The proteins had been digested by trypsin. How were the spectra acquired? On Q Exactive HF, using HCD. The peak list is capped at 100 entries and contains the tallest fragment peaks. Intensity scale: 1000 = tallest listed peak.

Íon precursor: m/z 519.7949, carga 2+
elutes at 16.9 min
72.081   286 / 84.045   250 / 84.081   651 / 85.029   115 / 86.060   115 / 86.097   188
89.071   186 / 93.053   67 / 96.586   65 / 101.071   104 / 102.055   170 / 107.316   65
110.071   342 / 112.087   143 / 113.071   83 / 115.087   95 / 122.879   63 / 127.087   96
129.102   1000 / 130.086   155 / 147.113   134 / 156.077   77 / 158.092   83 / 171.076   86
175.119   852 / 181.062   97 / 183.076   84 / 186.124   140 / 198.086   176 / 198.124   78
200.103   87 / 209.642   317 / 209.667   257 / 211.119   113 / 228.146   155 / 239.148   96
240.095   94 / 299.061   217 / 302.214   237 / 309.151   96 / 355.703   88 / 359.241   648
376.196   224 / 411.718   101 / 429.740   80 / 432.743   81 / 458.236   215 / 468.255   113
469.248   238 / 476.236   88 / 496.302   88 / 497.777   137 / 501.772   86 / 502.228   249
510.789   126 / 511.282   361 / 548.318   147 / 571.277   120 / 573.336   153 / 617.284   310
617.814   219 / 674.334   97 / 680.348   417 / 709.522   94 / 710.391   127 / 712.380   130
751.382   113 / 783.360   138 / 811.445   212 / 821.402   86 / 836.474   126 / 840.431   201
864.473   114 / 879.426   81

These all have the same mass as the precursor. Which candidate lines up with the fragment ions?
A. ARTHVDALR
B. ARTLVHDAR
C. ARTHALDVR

Pick A, ARTHVDALR. Per candidate, the matched b and y ions number 12 for A, 7 for B and 8 for C.

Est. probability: 99%
Peak identities:
72.081 → V immonium
86.097 → L/I immonium
110.071 → H immonium
112.087 → R-NH3 immonium
158.092 → y1-NH3
175.119 → y1
211.119 → b2-NH3
228.146 → b2
355.703 → y6^2
359.241 → y3
376.196 → b7^2
432.743 → b8^2
510.789 → p-H2O^2
511.282 → p-NH3^2
573.336 → y5
680.348 → b6
710.391 → y6
751.382 → b7
811.445 → y7
836.474 → a8
864.473 → b8